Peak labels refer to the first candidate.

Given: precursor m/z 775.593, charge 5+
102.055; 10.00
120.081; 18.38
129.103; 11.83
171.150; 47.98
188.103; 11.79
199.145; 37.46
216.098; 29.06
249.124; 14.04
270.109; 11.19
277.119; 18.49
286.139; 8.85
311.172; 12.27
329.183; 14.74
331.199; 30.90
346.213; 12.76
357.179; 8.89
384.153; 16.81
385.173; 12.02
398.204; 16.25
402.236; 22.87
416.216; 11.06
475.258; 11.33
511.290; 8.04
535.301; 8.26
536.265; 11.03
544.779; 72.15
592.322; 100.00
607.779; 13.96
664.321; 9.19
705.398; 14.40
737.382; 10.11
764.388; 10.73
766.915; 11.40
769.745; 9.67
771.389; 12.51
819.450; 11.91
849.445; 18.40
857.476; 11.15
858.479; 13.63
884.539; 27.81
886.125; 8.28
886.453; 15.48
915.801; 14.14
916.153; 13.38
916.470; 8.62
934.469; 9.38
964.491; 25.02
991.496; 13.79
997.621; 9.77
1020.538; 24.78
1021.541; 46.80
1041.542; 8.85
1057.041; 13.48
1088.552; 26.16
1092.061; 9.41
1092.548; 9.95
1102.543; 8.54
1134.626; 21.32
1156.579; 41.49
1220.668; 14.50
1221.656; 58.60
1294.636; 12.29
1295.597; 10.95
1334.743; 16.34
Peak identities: y(4) at 535.30, y(5) at 592.32, y(7) at 819.45, y(8) at 934.47, y(9) at 991.50, y(10) at 1088.55, y(10)++ at 544.78, b(2) at 199.15, b(3) at 346.21, b(4) at 475.26, b(25)+++ at 886.45, y(8)-H2O at 916.47, y(10)-NH3++ at 536.27, a(2) at 171.15, internal PGD at 270.11, internal VGE at 286.14, internal AVGE at 357.18, internal PGDN at 384.15, internal PSAE at 385.17, imm(E) at 102.06, imm(F) at 120.08
Peptide call: VVFEPAGAVGEIKTVEMHHEQLPSAEPGDNIGFNVR [0.90]
Molecular formula: C171H265N47O54S
Explained intensity: 39%
Source protein: Elongation factor 1-alpha (tuf, Q6LXI1)
Species: Methanococcus maripaludis
Neutral mass: 3872.929 Da
Stretches of unproven order: P5-A25, N30-I31, F33-R36
Probably mixed in: NTLSIYNDIIAPSK (2+, m/z 774.92): b(2) at 216.10, b(3) at 329.18, y(3) at 331.20, y(4) at 402.24, b(4) at 416.22, y(8) at 857.48, y(9) at 1020.54

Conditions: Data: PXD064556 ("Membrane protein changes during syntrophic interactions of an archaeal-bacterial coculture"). Organisms in this study: Nitratidesulfovibrio vulgaris str. Hildenborough and Methanococcus maripaludis S2. Recorded for this sample: treatment: monoculture; material: whole cells; medium: CCMA medium, anaerobic, 37 °C; time: stationary phase. Enzyme used for proteolysis: trypsin. The instrument in this experiment was Orbitrap Exploris 480; ions were fragmented by HCD.